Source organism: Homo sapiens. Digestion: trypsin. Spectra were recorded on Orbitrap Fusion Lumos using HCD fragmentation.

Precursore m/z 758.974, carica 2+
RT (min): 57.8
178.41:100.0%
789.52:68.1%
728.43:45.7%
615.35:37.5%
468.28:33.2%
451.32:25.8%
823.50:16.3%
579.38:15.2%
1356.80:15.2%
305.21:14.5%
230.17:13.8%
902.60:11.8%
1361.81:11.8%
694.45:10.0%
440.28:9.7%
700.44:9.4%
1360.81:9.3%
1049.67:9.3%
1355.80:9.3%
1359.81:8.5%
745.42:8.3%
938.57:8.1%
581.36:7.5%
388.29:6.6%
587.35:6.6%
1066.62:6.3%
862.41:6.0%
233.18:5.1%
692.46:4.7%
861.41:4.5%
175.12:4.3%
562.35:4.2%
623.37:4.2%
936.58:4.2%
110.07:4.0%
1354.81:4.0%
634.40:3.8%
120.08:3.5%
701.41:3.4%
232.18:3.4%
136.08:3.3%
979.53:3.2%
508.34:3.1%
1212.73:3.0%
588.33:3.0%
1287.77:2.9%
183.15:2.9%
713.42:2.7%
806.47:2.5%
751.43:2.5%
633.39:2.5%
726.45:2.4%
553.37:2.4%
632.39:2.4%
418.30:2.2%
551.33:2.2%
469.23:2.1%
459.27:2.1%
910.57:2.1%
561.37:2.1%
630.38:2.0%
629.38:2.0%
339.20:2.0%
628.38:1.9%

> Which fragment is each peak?
- immonium F, 120.08
- immonium Y, 136.08
- whole tag, 305.21
- internal-PLQ, 339.20
- a1+, 440.28
- y1+, 451.32
- b1+, 468.28
- y2-H2O+, 561.37
- y2-NH3+, 562.35
- y2+, 579.38
- a2+, 587.35
- b2+, 615.35
- y3+, 692.46
- a3+, 700.44
- b3+, 728.43
- y4+, 789.52
- y5+, 902.60
- a5+, 910.57
- b5+, 938.57
- y6+, 1049.67
- b6+, 1066.62

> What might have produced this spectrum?
[+304.2071]-YFLPLQK[+304.2071] - confident, 99%

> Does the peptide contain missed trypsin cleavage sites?
No.